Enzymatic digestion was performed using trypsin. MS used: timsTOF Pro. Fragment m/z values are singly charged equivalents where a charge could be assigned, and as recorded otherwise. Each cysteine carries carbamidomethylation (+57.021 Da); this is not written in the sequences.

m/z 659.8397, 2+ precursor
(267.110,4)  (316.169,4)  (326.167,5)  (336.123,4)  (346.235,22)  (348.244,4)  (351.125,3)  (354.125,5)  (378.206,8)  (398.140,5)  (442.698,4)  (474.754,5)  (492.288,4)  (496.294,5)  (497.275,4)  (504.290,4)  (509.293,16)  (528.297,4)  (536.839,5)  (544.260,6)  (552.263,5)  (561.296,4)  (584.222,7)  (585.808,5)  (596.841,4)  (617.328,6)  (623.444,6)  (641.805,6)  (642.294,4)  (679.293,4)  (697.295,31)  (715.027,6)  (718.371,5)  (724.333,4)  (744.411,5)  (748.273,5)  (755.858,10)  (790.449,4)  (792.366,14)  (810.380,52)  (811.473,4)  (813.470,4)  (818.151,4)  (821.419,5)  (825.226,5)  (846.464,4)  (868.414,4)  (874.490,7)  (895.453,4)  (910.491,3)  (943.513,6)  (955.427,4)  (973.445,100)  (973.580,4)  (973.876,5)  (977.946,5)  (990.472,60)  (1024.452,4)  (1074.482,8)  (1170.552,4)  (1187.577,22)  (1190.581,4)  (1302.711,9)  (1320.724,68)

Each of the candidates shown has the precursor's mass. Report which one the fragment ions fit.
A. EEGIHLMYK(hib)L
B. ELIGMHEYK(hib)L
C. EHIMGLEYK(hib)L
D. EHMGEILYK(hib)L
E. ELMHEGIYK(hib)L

The answer is D, EHMGEILYK(hib)L.

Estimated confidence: 0.90
Explained peaks:
b2	267.110
y2	346.235
y3	509.293
b5	584.222
b6-H2O	679.293
b6	697.295
b7-H2O	792.366
b7	810.380
b8-H2O	955.427
b8	973.445
b9-NH3	1170.552
b9	1187.577